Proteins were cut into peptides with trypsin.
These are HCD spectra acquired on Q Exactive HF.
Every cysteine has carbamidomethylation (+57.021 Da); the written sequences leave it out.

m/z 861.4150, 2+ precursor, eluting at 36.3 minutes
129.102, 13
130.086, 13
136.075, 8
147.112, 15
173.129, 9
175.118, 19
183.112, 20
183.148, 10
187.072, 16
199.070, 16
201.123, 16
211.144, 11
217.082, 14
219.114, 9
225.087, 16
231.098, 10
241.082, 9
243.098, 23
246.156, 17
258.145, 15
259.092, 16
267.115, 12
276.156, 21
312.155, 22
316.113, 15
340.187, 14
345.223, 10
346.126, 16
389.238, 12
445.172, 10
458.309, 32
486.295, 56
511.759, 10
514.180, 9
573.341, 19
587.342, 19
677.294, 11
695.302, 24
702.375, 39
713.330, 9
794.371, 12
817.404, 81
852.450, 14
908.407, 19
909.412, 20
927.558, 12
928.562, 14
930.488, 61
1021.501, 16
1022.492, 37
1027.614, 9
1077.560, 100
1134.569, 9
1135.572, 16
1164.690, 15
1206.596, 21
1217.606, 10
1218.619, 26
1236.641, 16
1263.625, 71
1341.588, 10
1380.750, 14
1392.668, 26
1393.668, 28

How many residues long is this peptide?
Peptide length = 15 residues.

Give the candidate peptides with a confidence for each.
LSEEGEFLDEDIVAR [99%]

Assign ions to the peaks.
a2 = 173.129, y1 = 175.118, b2-H2O = 183.112, int EG = 187.072, int SE-H2O = 199.070, b2 = 201.123, int SE = 217.082, int EE-CO = 231.098, int EE-H2O = 241.082, y2 = 246.156, int EE = 259.092, b3-H2O = 312.155, int EEG = 316.113, y3 = 345.223, int SEE = 346.126, y4 = 458.309, y5 = 573.341, y6 = 702.375, y7 = 817.404, y8 = 930.488, y9 = 1077.560, y10 = 1206.596, y11 = 1263.625, y12 = 1392.668, y12 isotope = 1393.668